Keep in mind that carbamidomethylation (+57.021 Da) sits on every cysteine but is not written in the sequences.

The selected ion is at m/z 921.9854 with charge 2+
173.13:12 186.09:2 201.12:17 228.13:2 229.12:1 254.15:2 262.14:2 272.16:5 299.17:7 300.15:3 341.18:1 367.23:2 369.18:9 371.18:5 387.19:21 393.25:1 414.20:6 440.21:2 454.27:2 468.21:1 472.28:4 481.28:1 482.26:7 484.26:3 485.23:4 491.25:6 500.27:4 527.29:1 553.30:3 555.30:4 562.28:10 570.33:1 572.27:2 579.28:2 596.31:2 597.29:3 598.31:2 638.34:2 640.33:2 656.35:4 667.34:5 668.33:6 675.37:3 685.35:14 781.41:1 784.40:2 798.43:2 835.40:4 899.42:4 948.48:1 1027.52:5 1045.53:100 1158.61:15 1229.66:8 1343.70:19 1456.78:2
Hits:
1. SLADINAIPLCIATQDK (very strong)
Mods: only the fixed ones | Formula: C79H135N21O27S | Mass error: +0.3 ppm | Share of listed intensity explained: 89% | Bond coverage: 13 of 16 | Taxon: Nitrososphaera viennensis | Order taken from the database: S1-L2, T14-Q15, D16-K17
Marked peaks:
m/z 173.13: a2
m/z 186.09: internal-NA
m/z 201.12: b2
m/z 228.13: internal-IN
m/z 229.12: internal-DI
m/z 254.15: b3-H2O
m/z 262.14: y2
m/z 272.16: b3
m/z 299.17: internal-INA
m/z 300.15: internal-LAD
m/z 369.18: b4-H2O
m/z 371.18: internal-PLC
m/z 387.19: b4
m/z 414.20: internal-ADIN
m/z 472.28: a5
m/z 482.26: b5-H2O
m/z 484.26: internal-IPLC
m/z 491.25: y4
m/z 500.27: b5
m/z 562.28: y5
m/z 596.31: b6-H2O
m/z 597.29: b6-NH3
m/z 656.35: internal-PLCIAT
m/z 667.34: b7-H2O
m/z 668.33: b7-NH3
m/z 675.37: y6
m/z 685.35: b7
m/z 781.41: b8-NH3
m/z 798.43: b8
m/z 835.40: y7
m/z 948.48: y8
m/z 1027.52: y9-H2O
m/z 1045.53: y9
m/z 1158.61: y10
m/z 1229.66: y11
m/z 1343.70: y12
m/z 1456.78: y13

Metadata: This one is from Nitrososphaera viennensis EN76. Sample details: strain: EN76; material: cells; treatment: copper limitation (TETA chelator); time: 13 days; extract: TRIzol protein extract. Proteins were digested with trypsin. Instrument for these spectra: Q Exactive Plus. Fragment m/z values are singly charged equivalents where a charge could be assigned, and as recorded otherwise.